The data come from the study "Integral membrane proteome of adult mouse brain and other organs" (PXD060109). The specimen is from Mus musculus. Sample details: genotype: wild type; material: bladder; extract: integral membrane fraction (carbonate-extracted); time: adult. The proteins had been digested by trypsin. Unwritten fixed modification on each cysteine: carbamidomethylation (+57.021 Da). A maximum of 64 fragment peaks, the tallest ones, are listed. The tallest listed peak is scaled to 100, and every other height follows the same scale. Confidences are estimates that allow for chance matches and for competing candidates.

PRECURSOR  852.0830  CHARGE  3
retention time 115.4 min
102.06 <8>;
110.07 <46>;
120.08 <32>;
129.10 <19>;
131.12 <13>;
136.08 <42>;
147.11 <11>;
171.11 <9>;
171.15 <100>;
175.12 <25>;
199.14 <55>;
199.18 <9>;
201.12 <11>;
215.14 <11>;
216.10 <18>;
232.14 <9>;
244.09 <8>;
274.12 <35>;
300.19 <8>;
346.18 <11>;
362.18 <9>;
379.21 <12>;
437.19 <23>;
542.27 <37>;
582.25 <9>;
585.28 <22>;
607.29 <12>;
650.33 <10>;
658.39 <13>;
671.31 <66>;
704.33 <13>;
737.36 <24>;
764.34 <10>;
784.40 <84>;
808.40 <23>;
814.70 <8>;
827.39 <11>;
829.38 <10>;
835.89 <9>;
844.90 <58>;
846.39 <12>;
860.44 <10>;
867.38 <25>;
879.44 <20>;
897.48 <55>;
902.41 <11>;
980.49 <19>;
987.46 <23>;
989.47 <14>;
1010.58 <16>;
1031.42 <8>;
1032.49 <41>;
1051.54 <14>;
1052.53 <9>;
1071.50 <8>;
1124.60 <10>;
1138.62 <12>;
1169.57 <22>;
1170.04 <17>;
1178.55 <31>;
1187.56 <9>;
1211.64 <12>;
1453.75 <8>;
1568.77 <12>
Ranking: no confident match
Observed mass: 2553.227 Da